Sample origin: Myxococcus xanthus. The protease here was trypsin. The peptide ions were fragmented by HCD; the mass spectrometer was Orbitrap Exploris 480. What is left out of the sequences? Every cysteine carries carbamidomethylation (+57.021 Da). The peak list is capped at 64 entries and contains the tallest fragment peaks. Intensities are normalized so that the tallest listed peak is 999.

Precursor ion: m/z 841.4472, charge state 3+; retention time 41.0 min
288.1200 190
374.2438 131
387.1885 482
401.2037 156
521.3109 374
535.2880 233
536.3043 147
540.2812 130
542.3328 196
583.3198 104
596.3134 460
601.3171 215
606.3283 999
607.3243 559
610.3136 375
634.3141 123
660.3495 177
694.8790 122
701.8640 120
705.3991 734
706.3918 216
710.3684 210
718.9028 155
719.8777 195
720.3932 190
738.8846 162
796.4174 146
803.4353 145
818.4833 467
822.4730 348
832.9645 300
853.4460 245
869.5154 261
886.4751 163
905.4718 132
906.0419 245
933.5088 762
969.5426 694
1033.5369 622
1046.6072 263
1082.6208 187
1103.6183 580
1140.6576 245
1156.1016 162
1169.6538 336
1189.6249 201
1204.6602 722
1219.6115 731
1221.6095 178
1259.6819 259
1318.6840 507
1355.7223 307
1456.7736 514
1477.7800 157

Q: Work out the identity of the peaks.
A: y(4) 535.2880, y(5) 606.3283, y(6) 705.3991, y(7) 818.4833, y(8) 933.5088, y(9) 1046.6072, y(10) 1103.6183, y(11) 1204.6602, b(5) 607.3243, b(7) 803.4353, b(9) 1033.5369, b(10) 1219.6115, b(10)++ 610.3136, b(11) 1318.6840, b(12)++ 710.3684, b(13)++ 738.8846, y(5)-CH4SO 542.3328, y(8)-CH4SO 869.5154, b(8)-H2O 886.4751, b(12)-NH3++ 701.8640, TGLD internal 387.1885

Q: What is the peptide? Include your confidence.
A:
#1 LQVEHPVTEWVTGLDLVAM(+15.99)QIK - firm, 99%
Likely interfering peptide: LLTGESLFTTVFLNK/2 at m/z 841.97, with y(3) 374.2438, y(4) 521.3109, b(6) 601.3171, y(7) 822.4730, y(8) 969.5426, y(10) 1169.6538, y(12) 1355.7223, y(13) 1456.7736